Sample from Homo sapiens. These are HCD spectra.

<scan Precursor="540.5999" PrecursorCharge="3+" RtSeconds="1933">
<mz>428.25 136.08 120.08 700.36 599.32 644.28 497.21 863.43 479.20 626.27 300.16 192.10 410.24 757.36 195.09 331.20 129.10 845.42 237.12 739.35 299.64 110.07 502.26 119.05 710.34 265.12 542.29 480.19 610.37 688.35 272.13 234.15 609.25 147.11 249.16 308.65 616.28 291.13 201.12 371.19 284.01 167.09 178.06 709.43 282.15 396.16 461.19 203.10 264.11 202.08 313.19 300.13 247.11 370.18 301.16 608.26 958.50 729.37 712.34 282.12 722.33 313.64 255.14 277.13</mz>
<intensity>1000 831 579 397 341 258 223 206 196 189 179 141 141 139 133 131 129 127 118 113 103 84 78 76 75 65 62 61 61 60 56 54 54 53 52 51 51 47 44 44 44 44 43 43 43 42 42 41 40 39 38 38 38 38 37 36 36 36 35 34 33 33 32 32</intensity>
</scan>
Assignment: GHSNTFLYTGNPPSK 0.99
Explained intensity: 82%
Bonds covered: 13 of 14
Measured neutral mass: 1618.778 Da
Peaks accounted for: 110.07 [immonium H], 120.08 [immonium F], 129.10 [y1-H2O+], 136.08 [immonium Y], 147.11 [y1+], 167.09 [a2+], 195.09 [b2+], 202.08 [SN internal], 234.15 [y2+], 237.12 [YT-CO internal], 247.11 [YT-H2O internal], 264.11 [b3-H2O+], 265.12 [YT internal], 282.12 [b3+], 282.15 [PPS internal], 300.16 [y6++], 313.19 [y3-H2O+], 313.64 [b6-H2O++], 331.20 [y3+], 370.18 [b7-H2O++], 396.16 [b4+], 410.24 [y4-H2O+], 428.25 [y4+], 479.20 [b5-H2O+], 480.19 [b5-NH3+], 497.21 [b5+], 542.29 [y5+], 599.32 [y6+], 616.28 [a6+], 626.27 [b6-H2O+], 644.28 [b6+], 700.36 [y7+], 729.37 [a7+], 739.35 [b7-H2O+], 757.36 [b7+], 845.42 [y8-H2O+], 863.43 [y8+], 958.50 [y9-H2O+]